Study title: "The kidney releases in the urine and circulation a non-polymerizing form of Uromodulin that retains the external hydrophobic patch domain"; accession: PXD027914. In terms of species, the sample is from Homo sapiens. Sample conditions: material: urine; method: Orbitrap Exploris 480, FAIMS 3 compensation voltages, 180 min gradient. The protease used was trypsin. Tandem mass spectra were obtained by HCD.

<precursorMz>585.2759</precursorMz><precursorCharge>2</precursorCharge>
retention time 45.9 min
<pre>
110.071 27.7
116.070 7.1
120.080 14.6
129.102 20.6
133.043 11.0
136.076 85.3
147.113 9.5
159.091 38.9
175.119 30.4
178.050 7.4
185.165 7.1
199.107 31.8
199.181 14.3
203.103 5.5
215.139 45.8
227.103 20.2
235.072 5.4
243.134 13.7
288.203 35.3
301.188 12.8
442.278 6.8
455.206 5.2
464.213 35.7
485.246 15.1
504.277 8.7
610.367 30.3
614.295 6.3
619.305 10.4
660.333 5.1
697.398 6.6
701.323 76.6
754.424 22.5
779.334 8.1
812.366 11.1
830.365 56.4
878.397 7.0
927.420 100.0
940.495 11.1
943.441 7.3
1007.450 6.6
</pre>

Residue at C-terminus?
Arginine (R)

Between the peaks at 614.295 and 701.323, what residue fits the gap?
Difference 87.028, in line with serine (S) (residue mass 87.032).

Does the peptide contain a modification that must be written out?
No, none.

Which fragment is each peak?
y1 +R	175.119
y3 +FY	485.246
y4 +E	614.295
y5 +S	701.323
y6 +E	830.365
y7 +P	927.420
y7(2+)	464.213
b2 +LE	243.134
y6-18	812.366
y7-18(2+)	455.206
a2	215.139
internal EP-28	199.107
internal EP	227.103
immonium F	120.080
immonium Y	136.076

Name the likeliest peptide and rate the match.
LEPESEFYR
Match confidence: 0.99

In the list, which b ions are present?
b2.

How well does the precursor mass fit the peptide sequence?
theoretical_mz=585.2773; error=-2.4 ppm.

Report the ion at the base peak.
The m/z 927.420 peak is y7, meaning the last 7 residues (PESEFYR), charge 1+.

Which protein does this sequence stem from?
Angiopoietin-related protein 1 (ANGPTL1, O95841), residues 388 to 396.